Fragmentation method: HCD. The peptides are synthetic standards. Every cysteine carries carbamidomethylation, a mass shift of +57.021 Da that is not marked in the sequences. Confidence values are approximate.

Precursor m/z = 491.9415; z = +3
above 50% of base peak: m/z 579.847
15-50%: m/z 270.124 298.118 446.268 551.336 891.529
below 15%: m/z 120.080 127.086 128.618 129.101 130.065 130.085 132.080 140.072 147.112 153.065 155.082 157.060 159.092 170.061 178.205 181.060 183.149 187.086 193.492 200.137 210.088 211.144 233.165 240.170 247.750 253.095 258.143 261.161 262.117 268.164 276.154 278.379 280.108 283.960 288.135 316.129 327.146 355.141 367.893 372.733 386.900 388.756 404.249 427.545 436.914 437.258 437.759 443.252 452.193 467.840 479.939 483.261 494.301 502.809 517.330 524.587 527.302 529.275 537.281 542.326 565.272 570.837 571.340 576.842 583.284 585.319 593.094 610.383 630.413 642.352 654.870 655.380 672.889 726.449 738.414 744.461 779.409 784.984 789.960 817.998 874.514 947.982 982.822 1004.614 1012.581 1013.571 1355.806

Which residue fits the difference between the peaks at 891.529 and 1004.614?
The interval measures 113.085 and matches leucine or isoleucine (L/I), residue mass 113.084.

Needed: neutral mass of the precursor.
Computed: 1472.803 Da. Method: (m/z − 1.00728) × 3.

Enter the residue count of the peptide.
12 residues.

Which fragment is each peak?
y1 +K	147.112
y2 +E	276.154
y3 +K	404.249
y4 +L	517.330
y5 +I	630.413
y6 +N	744.461
y6 2+	372.733
y7 +F	891.529
y7 2+	446.268
y8 +I	1004.614
y8 2+	502.809
y9 2+ +P	551.336
y9 3+	367.893
y10 2+ +G	579.847
y10 3+	386.900
y11 2+ +W	672.889
b2 +EW	316.129
b5 +GPI	583.284
y1-H2O	129.101
y1-NH3	130.085
y2-H2O	258.143
y6-H2O	726.449
y7-H2O 2+	437.258
y7-NH3 2+	437.759
y8-NH3 2+	494.301
y9-H2O 2+	542.326
y10-H2O 2+	570.837
y10-NH3 2+	571.340
b2-H2O	298.118
b3-H2O	355.141
b4-H2O	452.193
b5-H2O	565.272
a2	288.135
int. GP-CO	127.086
int. GP	155.082
int. PI-CO	183.149
int. PI	211.144
int. IF-CO	233.165
int. IF	261.161
int. FN	262.117
int. GPI	268.164
imm(F)	120.080
imm(W)	159.092

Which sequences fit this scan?
EWGPIFNILKEK
Estimated probability: 99%
Close rivals: none found